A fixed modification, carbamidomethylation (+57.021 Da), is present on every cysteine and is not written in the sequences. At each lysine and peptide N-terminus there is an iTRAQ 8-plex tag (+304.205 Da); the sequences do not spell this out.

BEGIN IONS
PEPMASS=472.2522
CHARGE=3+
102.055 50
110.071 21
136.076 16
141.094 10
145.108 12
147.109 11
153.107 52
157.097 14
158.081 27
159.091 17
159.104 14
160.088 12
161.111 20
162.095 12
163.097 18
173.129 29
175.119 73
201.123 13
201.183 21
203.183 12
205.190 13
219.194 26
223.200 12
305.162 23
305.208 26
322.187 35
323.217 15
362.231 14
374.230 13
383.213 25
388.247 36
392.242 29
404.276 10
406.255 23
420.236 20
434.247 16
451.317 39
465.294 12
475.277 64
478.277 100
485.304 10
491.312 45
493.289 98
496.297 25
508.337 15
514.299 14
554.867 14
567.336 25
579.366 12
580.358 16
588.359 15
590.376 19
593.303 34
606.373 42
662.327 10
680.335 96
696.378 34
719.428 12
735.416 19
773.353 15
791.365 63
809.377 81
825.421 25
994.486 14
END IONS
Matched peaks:
175.12	y1 +R
322.19	y2 +F
478.28	y4 +GV
593.30	y5 +D
680.34	y6 +S
809.38	y7 +E
406.26	b1 +T
493.29	b2 +S
606.37	b3 +L
735.42	b4 +E
994.49	b7 +SDG
305.16	y2-NH3
662.33	y6-H2O
791.37	y7-H2O
475.28	b2-H2O
588.36	b3-H2O
465.29	a2
157.10	int GV
173.13	int SL-CO
201.12	int SL
102.06	Imm-E
Proposed sequence: TSLESDGVFR
P(correct): 99%
Also possible: none in contention
Modified residues: only the fixed ones
Intensity explained: 52%
Cleavages seen: 9 of 9
Species: Phaeodactylum tricornutum
Residues whose order the peaks leave open: none

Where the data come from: The sample was sourced from Phaeodactylum tricornutum. Sample conditions: material: cells. The proteins were cleaved with trypsin. Instrument for these spectra: LTQ Orbitrap Velos.